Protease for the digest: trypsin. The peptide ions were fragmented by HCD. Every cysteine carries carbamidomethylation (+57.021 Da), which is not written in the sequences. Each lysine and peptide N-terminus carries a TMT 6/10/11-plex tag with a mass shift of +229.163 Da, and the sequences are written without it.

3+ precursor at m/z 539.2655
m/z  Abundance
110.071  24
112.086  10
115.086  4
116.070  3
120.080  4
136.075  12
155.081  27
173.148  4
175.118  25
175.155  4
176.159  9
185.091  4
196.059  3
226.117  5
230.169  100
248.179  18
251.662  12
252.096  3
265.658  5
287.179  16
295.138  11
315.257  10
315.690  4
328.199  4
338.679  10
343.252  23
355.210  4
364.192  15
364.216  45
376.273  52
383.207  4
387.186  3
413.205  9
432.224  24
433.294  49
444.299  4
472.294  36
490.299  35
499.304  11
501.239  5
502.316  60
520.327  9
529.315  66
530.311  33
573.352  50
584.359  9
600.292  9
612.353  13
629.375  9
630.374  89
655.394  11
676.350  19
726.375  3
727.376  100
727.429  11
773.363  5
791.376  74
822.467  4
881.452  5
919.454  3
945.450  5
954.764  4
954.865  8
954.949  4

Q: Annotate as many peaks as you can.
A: 376.273 -> y1 +K, 433.294 -> y2 +G, 600.292 -> y3 +S[+79.9663], 413.205 -> y6 2+ +PGA, 343.252 -> b1 +L, 472.294 -> b2 +E, 529.315 -> b3 +G, 676.350 -> b4 +M[+15.9949], 791.376 -> b5 +D, 945.450 -> b7 +PG, 502.316 -> y3-H3PO4, 251.662 -> y3-H3PO4 2+, 573.352 -> y4-H3PO4, 287.179 -> y4-H3PO4 2+, 630.374 -> y5-H3PO4, 315.690 -> y5-H3PO4 2+, 727.429 -> y6-H3PO4, 364.216 -> y6-H3PO4 2+, 612.353 -> b4-CH4SO, 727.376 -> b5-CH4SO, 773.363 -> b5-H2O, 881.452 -> b7-CH4SO, 315.257 -> a1, 444.299 -> a2, 155.081 -> int. PG, 226.117 -> int. PGA, 230.169 -> tag ion

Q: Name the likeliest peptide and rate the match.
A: {"LEGM[+15.9949]DPGAS[+79.9663]GK": "99%"}

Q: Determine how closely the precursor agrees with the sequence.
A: Calc. m/z 539.2649, error +1.0 ppm.

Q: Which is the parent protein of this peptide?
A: cGMP-dependent protein kinase (CL-PK2, Q9FXQ0), residues 357 to 367; number of other genes with the same peptide: 2.

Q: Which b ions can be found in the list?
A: b1, b2, b3, b4, b5 and b7.

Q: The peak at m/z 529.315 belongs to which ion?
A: m/z 529.315 is identified as b3, representing the first 3 residues (LEG), charge 1+.